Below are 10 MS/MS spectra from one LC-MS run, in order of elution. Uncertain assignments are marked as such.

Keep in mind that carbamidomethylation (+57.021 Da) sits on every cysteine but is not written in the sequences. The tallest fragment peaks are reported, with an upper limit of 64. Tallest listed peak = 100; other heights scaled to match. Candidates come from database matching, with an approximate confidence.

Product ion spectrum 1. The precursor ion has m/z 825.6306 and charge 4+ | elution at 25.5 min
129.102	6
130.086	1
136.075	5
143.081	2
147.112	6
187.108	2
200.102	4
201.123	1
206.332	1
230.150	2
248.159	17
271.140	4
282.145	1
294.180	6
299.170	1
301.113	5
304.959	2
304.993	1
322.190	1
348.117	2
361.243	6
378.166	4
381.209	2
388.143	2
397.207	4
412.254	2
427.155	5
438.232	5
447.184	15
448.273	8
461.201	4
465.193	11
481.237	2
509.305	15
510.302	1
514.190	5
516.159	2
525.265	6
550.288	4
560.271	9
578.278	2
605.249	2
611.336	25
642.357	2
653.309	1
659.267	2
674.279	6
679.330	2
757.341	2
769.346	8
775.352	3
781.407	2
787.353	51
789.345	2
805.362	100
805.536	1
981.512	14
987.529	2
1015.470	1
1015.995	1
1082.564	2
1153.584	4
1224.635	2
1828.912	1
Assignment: AAQCSVATGASGHAPASPDAQSSENQATHPPPAK via the M+1 peak
Probability: 0.60
Lower-ranked matches: none in contention
Peak assignments:
  129.102 y1-18
  130.086 y1-17
  143.081 b2
  147.112 y1
  201.123 y2-17
  271.140 b3
  397.207 y11^3+
  412.254 y4
  509.305 y5
  789.345 b8
  1015.470 y20^2+

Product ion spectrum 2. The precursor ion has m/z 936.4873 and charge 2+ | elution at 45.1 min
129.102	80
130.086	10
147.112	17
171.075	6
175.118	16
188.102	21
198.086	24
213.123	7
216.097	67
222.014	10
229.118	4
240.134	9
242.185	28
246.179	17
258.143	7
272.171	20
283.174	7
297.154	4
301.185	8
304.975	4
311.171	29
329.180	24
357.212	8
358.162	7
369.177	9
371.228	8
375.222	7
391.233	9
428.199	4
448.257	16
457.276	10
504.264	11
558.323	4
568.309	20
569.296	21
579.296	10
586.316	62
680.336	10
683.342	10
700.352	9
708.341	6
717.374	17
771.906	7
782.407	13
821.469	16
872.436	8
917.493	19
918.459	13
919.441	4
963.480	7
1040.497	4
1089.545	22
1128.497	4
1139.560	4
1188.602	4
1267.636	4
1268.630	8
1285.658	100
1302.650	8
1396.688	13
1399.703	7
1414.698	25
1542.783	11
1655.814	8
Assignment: NTLKEPVGDSINVEEVK via the M+1 peak
Probability: 0.99
Lower-ranked matches: none in contention
Peak assignments:
  129.102 y1-18
  130.086 y1-17
  147.112 y1
  188.102 a2
  198.086 b2-18
  216.097 b2
  229.118 VE internal
  240.134 KE-18 internal
  242.185 LK internal
  246.179 y2
  258.143 KE internal
  301.185 a3
  311.171 b3-18
  329.180 b3
  357.212 y3-18
  369.177 PVGD internal
  371.228 LKE internal
  375.222 y3
  457.276 b4
  504.264 y4
  558.323 a5
  568.309 b5-18
  569.296 b5-17
  586.316 b5
  700.352 y6-17
  717.374 y6
  771.906 y14^2+
  917.493 y8
  1089.545 y10
  1188.602 y11
  1267.636 y12-18
  1268.630 b12
  1285.658 y12
  1396.688 y13-18
  1414.698 y13
  1542.783 y14

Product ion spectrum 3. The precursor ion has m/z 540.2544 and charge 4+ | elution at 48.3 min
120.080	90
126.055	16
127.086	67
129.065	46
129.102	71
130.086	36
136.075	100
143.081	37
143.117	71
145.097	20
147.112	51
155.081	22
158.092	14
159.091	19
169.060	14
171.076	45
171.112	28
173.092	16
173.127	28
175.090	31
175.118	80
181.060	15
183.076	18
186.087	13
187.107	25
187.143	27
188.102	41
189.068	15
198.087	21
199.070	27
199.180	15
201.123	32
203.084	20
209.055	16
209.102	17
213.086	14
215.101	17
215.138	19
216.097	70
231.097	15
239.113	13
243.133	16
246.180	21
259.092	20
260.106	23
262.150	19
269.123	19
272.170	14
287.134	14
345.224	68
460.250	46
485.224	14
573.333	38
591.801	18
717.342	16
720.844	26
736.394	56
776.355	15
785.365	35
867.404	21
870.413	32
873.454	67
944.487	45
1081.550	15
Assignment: NTAMGLEEETHAHYIDVAR via the M+1 peak
Probability: 0.99
Lower-ranked matches: none in contention
Peak assignments:
  136.075 immonium Y
  143.117 GL-28 internal
  145.097 TA-28 internal
  155.081 TA-18 internal
  158.092 y1-17
  171.112 GL internal
  173.092 TA internal
  175.090 AM-28 internal
  175.118 y1
  187.107 DV-28 internal
  188.102 a2
  189.068 MG internal
  198.087 b2-18
  199.070 b2-17
  203.084 AM internal
  209.102 HA internal
  213.086 ET-18 internal
  215.101 DV internal
  215.138 LE-28 internal
  216.097 b2
  231.097 ET internal
  239.113 TH internal
  243.133 LE internal
  259.092 EE internal
  260.106 AMG internal
  269.123 b3-18
  287.134 b3
  345.224 y3
  460.250 y4
  573.333 y5
  591.801 y10^2+
  720.844 y12^2+
  736.394 y6
  776.355 y13-18^2+
  785.365 y13^2+
  870.413 y15^2+
  873.454 y7
  944.487 y8
  1081.550 y9

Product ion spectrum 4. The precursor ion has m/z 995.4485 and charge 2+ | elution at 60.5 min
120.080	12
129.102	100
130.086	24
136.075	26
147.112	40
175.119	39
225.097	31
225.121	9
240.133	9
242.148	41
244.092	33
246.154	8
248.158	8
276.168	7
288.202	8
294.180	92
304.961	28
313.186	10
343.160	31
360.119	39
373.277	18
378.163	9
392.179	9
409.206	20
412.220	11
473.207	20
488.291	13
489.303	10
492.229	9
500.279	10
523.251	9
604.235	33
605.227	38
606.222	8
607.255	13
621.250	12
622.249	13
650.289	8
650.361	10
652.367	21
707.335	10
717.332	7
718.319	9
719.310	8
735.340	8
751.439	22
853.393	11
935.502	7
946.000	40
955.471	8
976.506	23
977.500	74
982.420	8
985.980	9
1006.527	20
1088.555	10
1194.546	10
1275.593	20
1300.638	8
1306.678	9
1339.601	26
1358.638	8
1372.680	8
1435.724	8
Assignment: KFMQDPM(ox)EIFVDDETK via the M+1 peak
Probability: 0.85
Lower-ranked matches: none in contention
Peak assignments:
  120.080 immonium F
  129.102 y1-18
  130.086 y1-17
  147.112 y1
  248.158 y2
  276.168 b2
  492.229 y4
  607.255 y5
  650.289 b5
  719.310 y12-17^2+
  853.393 y7
  1339.601 y11

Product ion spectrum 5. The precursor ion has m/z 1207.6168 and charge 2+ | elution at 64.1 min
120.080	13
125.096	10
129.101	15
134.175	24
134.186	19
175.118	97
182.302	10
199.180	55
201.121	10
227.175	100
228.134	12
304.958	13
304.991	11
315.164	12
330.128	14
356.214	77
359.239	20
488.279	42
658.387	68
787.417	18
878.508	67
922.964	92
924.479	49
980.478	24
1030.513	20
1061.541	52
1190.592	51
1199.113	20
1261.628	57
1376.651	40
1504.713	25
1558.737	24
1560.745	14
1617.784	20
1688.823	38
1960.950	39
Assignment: LLEVN(deam)GVALQDAEHHEAVEALR
Probability: 0.90
Lower-ranked matches: none in contention
Peak assignments:
  175.118 y1
  199.180 a2
  227.175 b2
  228.134 GVA internal
  356.214 b3
  359.239 y3
  488.279 y4
  658.387 y6
  787.417 y7
  922.964 y17^2+
  924.479 y8
  980.478 y18^2+
  1061.541 y9
  1190.592 y10
  1199.113 precursor-17^2+
  1261.628 y11
  1376.651 y12
  1504.713 y13
  1617.784 y14
  1688.823 y15

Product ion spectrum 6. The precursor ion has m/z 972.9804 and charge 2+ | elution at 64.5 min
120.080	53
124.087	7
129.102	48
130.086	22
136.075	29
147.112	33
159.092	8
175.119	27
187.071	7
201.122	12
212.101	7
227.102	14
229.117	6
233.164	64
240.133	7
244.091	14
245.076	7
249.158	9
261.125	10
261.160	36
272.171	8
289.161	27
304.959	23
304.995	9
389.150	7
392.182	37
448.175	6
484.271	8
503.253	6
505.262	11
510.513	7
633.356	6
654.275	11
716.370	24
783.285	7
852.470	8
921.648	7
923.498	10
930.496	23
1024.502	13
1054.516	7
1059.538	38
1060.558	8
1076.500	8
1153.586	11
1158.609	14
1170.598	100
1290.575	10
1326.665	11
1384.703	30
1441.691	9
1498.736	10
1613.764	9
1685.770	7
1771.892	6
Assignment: FIADGGPEVETIALQN(deam)NR
Probability: 0.90
Lower-ranked matches: FIADGGPEVETIALQNN(deam)R - 0.05
Localization is not certain.
Peak assignments (top candidate):
  120.080 immonium F
  175.119 y1
  212.101 GGP internal
  233.164 a2
  244.091 ADG internal
  261.160 b2
  289.161 y2
  716.370 y6
  930.496 y8
  1059.538 y9
  1158.609 y10
  1384.703 y12
  1498.736 y14
  1613.764 y15

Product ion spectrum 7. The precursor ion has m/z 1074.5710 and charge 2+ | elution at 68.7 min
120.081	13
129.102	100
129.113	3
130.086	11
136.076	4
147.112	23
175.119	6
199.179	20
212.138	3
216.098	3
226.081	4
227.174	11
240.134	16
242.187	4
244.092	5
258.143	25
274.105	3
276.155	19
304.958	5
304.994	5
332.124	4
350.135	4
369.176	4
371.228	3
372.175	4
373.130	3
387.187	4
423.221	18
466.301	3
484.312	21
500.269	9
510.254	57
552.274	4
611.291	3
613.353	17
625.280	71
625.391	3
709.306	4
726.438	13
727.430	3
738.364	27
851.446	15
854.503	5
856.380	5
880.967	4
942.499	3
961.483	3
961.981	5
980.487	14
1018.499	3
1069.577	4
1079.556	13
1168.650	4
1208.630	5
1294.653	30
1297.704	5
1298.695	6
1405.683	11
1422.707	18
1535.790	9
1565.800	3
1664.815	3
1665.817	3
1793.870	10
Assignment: LIKEELQSQVELLN(deam)SFEK
Probability: 0.99
Lower-ranked matches: none in contention
Peak assignments:
  120.081 immonium F
  129.102 y1-18
  130.086 y1-17
  147.112 y1
  199.179 a2
  216.098 QS internal
  227.174 b2
  242.187 IK internal
  258.143 y2-18
  276.155 y2
  332.124 N(deam)SF-18 internal
  350.135 N(deam)SF internal
  369.176 KEE-18 internal
  371.228 IKE internal
  372.175 EEL internal
  387.187 KEE internal
  423.221 y3
  466.301 b4-18
  484.312 b4
  500.269 IKEE internal
  510.254 y4
  613.353 b5
  625.280 y5
  726.438 b6
  738.364 y6
  851.446 y7
  854.503 b7
  961.483 y16^2+
  961.981 y16^2+ iso1
  980.487 y8
  1069.577 b9
  1079.556 y9
  1168.650 b10
  1294.653 y11
  1297.704 b11
  1405.683 y12-17
  1422.707 y12
  1535.790 y13
  1664.815 y14
  1665.817 y14 iso1
  1793.870 y15

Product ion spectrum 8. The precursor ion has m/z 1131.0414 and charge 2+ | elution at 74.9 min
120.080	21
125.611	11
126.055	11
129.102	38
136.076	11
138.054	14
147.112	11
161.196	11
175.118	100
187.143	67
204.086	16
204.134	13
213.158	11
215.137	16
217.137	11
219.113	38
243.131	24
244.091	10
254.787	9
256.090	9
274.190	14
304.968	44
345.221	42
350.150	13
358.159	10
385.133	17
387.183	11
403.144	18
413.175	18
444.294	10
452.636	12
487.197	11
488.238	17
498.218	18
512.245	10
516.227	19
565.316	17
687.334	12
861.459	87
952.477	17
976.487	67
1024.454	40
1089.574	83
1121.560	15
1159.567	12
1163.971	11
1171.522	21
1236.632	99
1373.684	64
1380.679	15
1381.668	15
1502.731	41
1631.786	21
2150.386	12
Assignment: IEDSALEEHFLDCGSIVAVR via the M+1 peak
Probability: 0.99
Lower-ranked matches: none in contention
Peak assignments:
  120.080 immonium F
  175.118 y1
  213.158 IV internal
  215.137 a2
  243.131 b2
  274.190 y2
  345.221 y3
  358.159 b3
  387.183 DSAL internal
  403.144 EDSA internal
  444.294 y4
  498.218 b5-18
  516.227 b5
  861.459 y8
  976.487 y9
  1024.454 b9
  1089.574 y10
  1121.560 precursor-18^2+
  1171.522 b10
  1236.632 y11
  1373.684 y12
  1502.731 y13
  1631.786 y14

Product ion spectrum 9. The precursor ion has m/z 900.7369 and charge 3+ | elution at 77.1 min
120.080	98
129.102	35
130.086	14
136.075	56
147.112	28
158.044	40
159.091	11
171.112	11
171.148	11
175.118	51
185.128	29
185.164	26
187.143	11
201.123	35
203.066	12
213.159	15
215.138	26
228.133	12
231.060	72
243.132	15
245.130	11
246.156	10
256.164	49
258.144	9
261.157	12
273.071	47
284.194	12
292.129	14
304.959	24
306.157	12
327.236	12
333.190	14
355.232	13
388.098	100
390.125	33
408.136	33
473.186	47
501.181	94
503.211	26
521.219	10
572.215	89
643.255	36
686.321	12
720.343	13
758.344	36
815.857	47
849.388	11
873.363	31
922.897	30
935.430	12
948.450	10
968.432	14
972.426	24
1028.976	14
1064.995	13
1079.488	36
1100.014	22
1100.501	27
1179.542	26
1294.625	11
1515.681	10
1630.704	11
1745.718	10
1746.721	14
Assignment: YQAEINDLENLGEMGSGTCGQVWK via the M+1 peak
Probability: 0.60
Lower-ranked matches: none in contention
Peak assignments:
  129.102 y1-18
  130.086 y1-17
  136.075 immonium Y
  147.112 y1
  159.091 immonium W
  292.129 b2
  333.190 y2
  935.430 y8
  1079.488 y10

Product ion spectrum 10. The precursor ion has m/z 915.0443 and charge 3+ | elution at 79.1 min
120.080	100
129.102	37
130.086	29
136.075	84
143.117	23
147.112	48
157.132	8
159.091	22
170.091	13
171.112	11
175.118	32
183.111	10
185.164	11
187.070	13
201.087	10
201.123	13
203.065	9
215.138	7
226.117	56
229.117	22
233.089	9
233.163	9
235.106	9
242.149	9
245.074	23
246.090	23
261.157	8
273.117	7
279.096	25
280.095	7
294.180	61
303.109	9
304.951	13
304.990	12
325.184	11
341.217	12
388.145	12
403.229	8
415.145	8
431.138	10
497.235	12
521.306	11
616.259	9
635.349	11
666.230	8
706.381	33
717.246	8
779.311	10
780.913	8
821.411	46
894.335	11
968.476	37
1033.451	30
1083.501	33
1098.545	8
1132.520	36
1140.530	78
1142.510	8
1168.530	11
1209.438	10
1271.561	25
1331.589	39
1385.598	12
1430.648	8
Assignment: YDSGQDLDEEGM(ox)NMGDFDANNIFK via the M+2 peak
Probability: 0.90
Lower-ranked matches: none in contention
Peak assignments:
  120.080 immonium F
  129.102 y1-18
  130.086 y1-17
  136.075 immonium Y
  147.112 y1
  187.070 EG internal
  201.123 DL-28 internal
  203.065 DS internal
  229.117 DL internal
  245.074 DE internal
  246.090 NM internal
  261.157 y4^2+
  273.117 SGQ internal
  279.096 b2
  294.180 y2
  303.109 NMG internal
  388.145 DSGQ internal
  431.138 DEEG internal
  521.306 y4
  635.349 y5
  666.230 b6
  706.381 y6
  779.311 b7
  821.411 y7
  894.335 b8
  968.476 y8
  1083.501 y9
  1140.530 y10
  1209.438 b11
  1271.561 y11
  1385.598 y12

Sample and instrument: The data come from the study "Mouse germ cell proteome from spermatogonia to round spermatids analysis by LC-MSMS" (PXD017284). The sample was prepared from Mus musculus. Protein digestion was performed with trypsin. Run on Q Exactive HF, fragmented with HCD.